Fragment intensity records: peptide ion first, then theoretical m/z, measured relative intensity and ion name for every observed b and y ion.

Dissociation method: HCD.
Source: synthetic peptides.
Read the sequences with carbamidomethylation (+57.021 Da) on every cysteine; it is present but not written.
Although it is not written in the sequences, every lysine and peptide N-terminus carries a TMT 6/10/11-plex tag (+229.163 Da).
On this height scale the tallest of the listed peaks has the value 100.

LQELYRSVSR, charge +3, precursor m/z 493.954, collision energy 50
175.12  80 <y1>
262.15  19 <y2>
302.68  2 <y5^2>
343.25  98 <b1>
361.22  11 <y3>
384.21  2 <y6^2>
440.75  5 <y7^2>
448.25  48 <y4>
471.31  100 <b2>
516.81  5 <b6^2>
569.30  6 <y9^2>
600.36  76 <b3>
713.44  13 <b4>
876.50  5 <b5>

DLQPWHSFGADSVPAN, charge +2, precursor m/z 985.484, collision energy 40
133.06  6 <y1>
204.10  13 <y2>
301.15  23 <y3>
345.20  28 <b1>
458.28  22 <b2>
586.34  100 <b3>
620.82  3 <b8^2>
649.33  12 <b9^2>
683.39  15 <b4>
684.85  3 <b10^2>
742.36  11 <b11^2>
785.88  3 <b12^2>
869.47  44 <b5>
1006.53  6 <b6>
1093.56  2 <b7>

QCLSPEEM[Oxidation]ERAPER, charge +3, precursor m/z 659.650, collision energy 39
175.12  100 <y1>
304.16  2 <y2>
314.68  30 <y5^2>
358.23  35 <b1>
379.20  14 <y6^2>
401.21  25 <y3>
452.72  9 <y7^2>
472.25  31 <y4>
517.24  9 <y8^2>
518.26  53 <b2>
630.29  2 <y10^2>
631.34  40 <b3>
673.80  3 <y11^2>
718.38  74 <b4>
753.35  3 <b10^2>
788.87  2 <b11^2>
810.36  4 <y13^2>
901.92  9 <b13^2>
944.47  19 <b6>
1073.51  10 <b7>

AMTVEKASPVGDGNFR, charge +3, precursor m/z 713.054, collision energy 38
175.12  21 <y1>
301.21  28 <b1>
322.19  4 <y2>
432.25  16 <b2>
493.25  100 <y4>
533.30  18 <b3>
559.84  22 <b6^2>
595.35  22 <b7^2>
608.28  3 <y5>
632.36  9 <b4>
638.87  37 <b8^2>
665.30  8 <y6>
687.40  2 <b9^2>
688.88  13 <y11^2>
736.93  11 <b10^2>
753.40  4 <y12^2>
761.41  13 <b5>
764.37  3 <y7>
765.44  4 <b11^2>
802.93  5 <y13^2>
822.96  29 <b12^2>
851.47  5 <b13^2>
853.46  6 <y14^2>
861.42  21 <y8>
908.49  8 <b14^2>
918.98  9 <y15^2>
948.45  13 <y9>
982.02  8 <b15^2>
1019.49  10 <y10>
1118.66  2 <b6>
1276.73  1 <b8>

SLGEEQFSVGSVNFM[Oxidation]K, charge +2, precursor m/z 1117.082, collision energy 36
317.20  75 <b1>
376.28  73 <y1>
430.29  56 <b2>
487.31  31 <b3>
523.31  14 <y2>
616.35  80 <b4>
670.38  9 <y3>
745.39  75 <b5>
784.42  23 <y4>
873.45  100 <b6>
883.49  4 <y5>
970.52  5 <y6>
1020.52  73 <b7>
1027.54  34 <y7>
1107.55  77 <b8>
1126.61  5 <y8>
1206.62  49 <b9>
1213.64  15 <y9>
1263.64  27 <b10>
1350.67  26 <b11>
1360.71  6 <y10>
1449.74  16 <b12>
1563.79  24 <b13>
1710.85  9 <b14>

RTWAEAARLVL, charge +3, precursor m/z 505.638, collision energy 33
132.10  44 <y1>
193.64  23 <b1^2>
231.17  23 <y2>
244.16  31 <b2^2>
337.20  13 <b3^2>
344.25  10 <y3>
372.72  18 <b4^2>
386.27  5 <b1>
437.24  74 <b5^2>
472.76  56 <b6^2>
508.28  41 <b7^2>
565.32  23 <y10^2>
571.39  36 <y5>
586.33  10 <b8^2>
642.43  100 <y6>
771.47  64 <y7>
842.51  33 <y8>
1015.55  3 <b7>
1028.59  13 <y9>
1129.64  5 <y10>

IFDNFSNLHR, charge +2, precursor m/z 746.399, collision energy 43
175.12  100 <y1>
312.18  18 <y2>
343.25  54 <b1>
425.26  14 <y3>
490.32  16 <b2>
539.30  11 <y4>
605.35  57 <b3>
626.34  5 <y5>
719.39  43 <b4>
773.41  5 <y6>
866.46  13 <b5>
887.45  47 <y7>
953.49  11 <b6>
1002.48  7 <y8>
1067.54  19 <b7>
1149.54  12 <y9>
1317.68  7 <b9>

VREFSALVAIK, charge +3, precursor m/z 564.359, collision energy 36
243.17  3 <b2^2>
245.18  2 <y2^2>
307.69  5 <b3^2>
376.28  66 <y1>
381.23  2 <b4^2>
424.75  9 <b5^2>
460.26  37 <b6^2>
489.36  54 <y2>
516.81  76 <b7^2>
560.40  100 <y3>
566.34  55 <b8^2>
601.86  40 <b9^2>
614.38  1 <b3>
658.40  5 <b10^2>
659.47  40 <y4>
681.92  1 <y10^2>
772.55  6 <y5>
843.59  3 <y6>
848.48  3 <b5>
919.52  26 <b6>
1032.60  32 <b7>
1077.69  2 <y8>
1131.67  8 <b8>
1202.71  10 <b9>
1315.79  3 <b10>

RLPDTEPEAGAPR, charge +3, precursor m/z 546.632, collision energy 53
172.11  2 <y3^2>
175.12  76 <y1>
193.64  100 <b1^2>
250.18  6 <b2^2>
272.17  42 <y2>
298.71  14 <b3^2>
343.21  6 <y3>
356.22  86 <b4^2>
386.27  50 <b1>
400.23  22 <y4>
406.75  6 <b5^2>
471.27  60 <y5>
499.36  4 <b2>
519.79  6 <b7^2>
584.31  4 <b8^2>
596.41  6 <b3>
600.31  18 <y6>
697.36  16 <y7>
711.44  24 <b4>
812.48  2 <b5>
941.53  4 <b6>